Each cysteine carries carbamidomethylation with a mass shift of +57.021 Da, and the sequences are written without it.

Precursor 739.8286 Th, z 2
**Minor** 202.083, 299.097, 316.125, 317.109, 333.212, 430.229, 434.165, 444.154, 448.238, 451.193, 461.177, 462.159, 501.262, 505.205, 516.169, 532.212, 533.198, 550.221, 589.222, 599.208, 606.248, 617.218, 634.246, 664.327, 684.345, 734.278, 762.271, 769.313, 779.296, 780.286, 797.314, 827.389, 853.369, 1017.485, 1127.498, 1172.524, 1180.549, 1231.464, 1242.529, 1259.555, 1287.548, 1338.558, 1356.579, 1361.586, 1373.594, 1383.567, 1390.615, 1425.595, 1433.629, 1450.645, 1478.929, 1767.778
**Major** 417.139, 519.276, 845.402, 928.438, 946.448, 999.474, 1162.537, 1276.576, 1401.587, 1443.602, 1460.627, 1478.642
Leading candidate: SNN(-17.03)YATYYADSVK (less likely); else SN(-17.03)NYATYYADSVK (less likely)
Too few site-determining ions to place the modification firmly.
Precursor neutral mass: 1477.643 Da
Fragment matches, assuming the first: 202.083 (b2), 299.097 (b3), 333.212 (y3), 430.229 (y4-H2O), 434.165 (a4), 444.154 (b4-H2O), 448.238 (y4), 462.159 (b4), 501.262 (y5-H2O), 505.205 (a5), 516.169 (b5-NH3), 519.276 (y5), 533.198 (b5), 606.248 (a6), 617.218 (b6-NH3), 634.246 (b6), 664.327 (y6-H2O), 769.313 (a7), 779.296 (b7-H2O), 780.286 (b7-NH3), 797.314 (b7), 827.389 (y7-H2O), 845.402 (y7), 928.438 (y8-H2O), 946.448 (y8), 999.474 (y9-H2O), 1017.485 (y9), 1162.537 (y10-H2O), 1180.549 (y10), 1259.555 (y11-H2O), 1373.594 (y12-H2O), 1478.642 (prec)

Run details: Species of origin: Rattus norvegicus. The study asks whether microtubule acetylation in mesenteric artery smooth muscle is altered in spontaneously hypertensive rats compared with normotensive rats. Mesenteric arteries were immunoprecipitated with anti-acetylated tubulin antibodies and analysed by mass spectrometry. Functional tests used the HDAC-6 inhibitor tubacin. Experimental condition: material: mesenteric artery; extract: anti-acetylated tubulin immunoprecipitation, trypsin and Glu-C digest. Proteolysis was carried out with trypsin. The data come from timsTOF Pro. Fragment m/z values are singly charged equivalents where a charge could be assigned, and as recorded otherwise.